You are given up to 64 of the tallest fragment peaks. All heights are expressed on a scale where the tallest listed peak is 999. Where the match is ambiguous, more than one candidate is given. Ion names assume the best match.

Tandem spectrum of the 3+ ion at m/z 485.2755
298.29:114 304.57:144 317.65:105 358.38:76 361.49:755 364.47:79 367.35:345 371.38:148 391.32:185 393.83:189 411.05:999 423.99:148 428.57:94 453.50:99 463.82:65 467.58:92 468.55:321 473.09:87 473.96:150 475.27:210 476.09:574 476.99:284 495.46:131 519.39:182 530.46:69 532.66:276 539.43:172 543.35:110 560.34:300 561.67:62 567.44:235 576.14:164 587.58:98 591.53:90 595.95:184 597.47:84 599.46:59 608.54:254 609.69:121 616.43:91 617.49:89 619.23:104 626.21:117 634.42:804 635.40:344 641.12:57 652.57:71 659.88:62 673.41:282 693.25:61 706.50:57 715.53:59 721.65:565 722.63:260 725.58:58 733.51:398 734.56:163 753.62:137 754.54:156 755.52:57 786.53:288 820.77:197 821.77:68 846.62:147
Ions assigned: 391.32 = y3 +SER; 519.39 = y4 +Q; 634.42 = y5 +D; 733.51 = y6 +V; 367.35 = y6²⁺; 846.62 = y7 +L; 423.99 = y7²⁺; 495.46 = b4; 608.54 = b5 +L; 721.65 = b6 +L; 361.49 = b6²⁺; 820.77 = b7 +V; 411.05 = b7²⁺; 468.55 = b8²⁺ +D; 532.66 = b9²⁺ +Q; 576.14 = b10²⁺ +S; 616.43 = y5-H2O; 715.53 = y6-H2O; 358.38 = y6-H2O²⁺; 591.53 = b5-NH3; 609.69 = b5 iso1; 635.40 = y5 iso1; 722.63 = b6 iso1; 734.56 = y6 iso1; 821.77 = b7 iso1
Proposed peptide: RPQILLVDQSER (0.99)
Modifications: none | Precursor error: -0.1 ppm | Matched intensity: 57% | Backbone bonds with an ion: 7 of 11 | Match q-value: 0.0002 | Stretches of unproven order: R1-I4, E11-R12

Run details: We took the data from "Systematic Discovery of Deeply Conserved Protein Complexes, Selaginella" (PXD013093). Material from Selaginella moellendorffii was analysed. Experimental condition: run type: fraction series; material: green tissue; extract: native protein extract, size exclusion chromatography; fraction: SEC fraction 23. The peptides come from proteins digested with trypsin. Measured on Orbitrap Fusion Lumos. Fragments were measured at unit resolution, so match them within 0.5 m/z.